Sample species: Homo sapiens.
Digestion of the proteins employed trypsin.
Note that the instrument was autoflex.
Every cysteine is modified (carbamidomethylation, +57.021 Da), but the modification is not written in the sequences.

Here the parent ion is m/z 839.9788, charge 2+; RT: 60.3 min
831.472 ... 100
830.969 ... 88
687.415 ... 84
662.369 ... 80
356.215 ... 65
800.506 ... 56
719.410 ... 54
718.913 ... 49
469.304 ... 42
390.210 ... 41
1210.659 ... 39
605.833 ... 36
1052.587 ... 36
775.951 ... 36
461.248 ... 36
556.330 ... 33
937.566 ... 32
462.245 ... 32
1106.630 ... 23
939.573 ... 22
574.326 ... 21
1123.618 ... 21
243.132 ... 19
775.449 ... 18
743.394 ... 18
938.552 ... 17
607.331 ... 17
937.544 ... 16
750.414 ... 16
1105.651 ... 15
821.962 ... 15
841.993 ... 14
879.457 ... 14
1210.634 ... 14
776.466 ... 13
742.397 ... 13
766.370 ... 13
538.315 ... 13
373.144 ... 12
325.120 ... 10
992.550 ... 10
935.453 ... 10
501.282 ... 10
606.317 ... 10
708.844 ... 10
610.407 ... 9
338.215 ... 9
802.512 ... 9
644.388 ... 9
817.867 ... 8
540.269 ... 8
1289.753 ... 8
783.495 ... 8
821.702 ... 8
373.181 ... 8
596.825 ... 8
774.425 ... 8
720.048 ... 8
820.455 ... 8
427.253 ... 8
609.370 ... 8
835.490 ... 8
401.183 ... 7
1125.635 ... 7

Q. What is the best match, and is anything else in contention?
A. EILLSADHIIIATGGR (prob. 99%)

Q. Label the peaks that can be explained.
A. b2 (243.132), b3 (356.215), y4-NH3 (373.181), y4 (390.210), y5 (461.248), b4 (469.304), b5-H2O (538.315), b5 (556.330), y6 (574.326), y12-H2O^2 (596.825), y12^2 (605.833), b6-H2O (609.370), y13^2 (662.369), y7 (687.415), y14^2 (718.913), y14^2 13C (719.410), b7 (742.397), y15^2 (775.449), y8 (800.506), p-H2O^2 (830.969), p-NH3^2 (831.472), b8 (879.457), y9 (937.566), b9 (992.550), y10 (1052.587), y11 (1123.618), y12 (1210.659), b12 (1289.753)

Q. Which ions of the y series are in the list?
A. y4, y5, y6, y7, y8, y9, y10, y11, y12, y13, y14 and y15.

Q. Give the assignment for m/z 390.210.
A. The signal at m/z 390.210 is annotated y4: the last 4 residues (TGGR), charge 1+.